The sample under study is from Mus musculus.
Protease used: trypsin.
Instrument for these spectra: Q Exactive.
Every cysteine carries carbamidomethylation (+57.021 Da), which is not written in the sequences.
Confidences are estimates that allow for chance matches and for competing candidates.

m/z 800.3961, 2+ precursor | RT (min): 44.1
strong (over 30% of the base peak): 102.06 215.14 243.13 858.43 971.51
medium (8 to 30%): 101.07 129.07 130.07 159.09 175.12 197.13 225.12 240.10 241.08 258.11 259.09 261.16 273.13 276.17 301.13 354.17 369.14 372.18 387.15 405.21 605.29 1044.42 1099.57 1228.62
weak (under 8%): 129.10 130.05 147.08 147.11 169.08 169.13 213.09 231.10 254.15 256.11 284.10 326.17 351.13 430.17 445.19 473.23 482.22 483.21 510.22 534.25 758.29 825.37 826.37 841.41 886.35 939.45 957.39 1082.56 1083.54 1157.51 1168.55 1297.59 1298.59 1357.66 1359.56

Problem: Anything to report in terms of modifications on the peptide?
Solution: Modifications to report: none.

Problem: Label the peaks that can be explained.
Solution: 101.07 = imm(Q), 102.06 = a1, 169.13 = internal-PV-CO, 175.12 = y1, 197.13 = internal-PV, 213.09 = internal-ET-H2O, 215.14 = a2, 225.12 = b2-H2O, 231.10 = internal-ET, 240.10 = internal-EQ-H2O, 241.08 = internal-EE-H2O, 243.13 = b2, 254.15 = internal-GPV, 258.11 = internal-EQ, 259.09 = internal-EE, 276.17 = y2, 354.17 = b3-H2O, 369.14 = internal-EEQ-H2O, 372.18 = b3, 387.15 = internal-EEQ, 405.21 = y3, 483.21 = b4-H2O, 534.25 = y4, 605.29 = y5, 841.41 = y8-NH3, 858.43 = y8, 971.51 = y9, 1082.56 = y10-NH3, 1099.57 = y10, 1228.62 = y11, 1357.66 = y12

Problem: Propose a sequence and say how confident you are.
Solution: ELEEQLGPVAEETR
Posterior probability: 0.99
Looks chimeric with: LESDISAQMEYCR (2+, m/z 801.35): 445.19 = b4, 758.29 = y5, 886.35 = y6, 957.39 = y7, 1044.42 = y8, 1157.51 = y9, 1359.56 = y11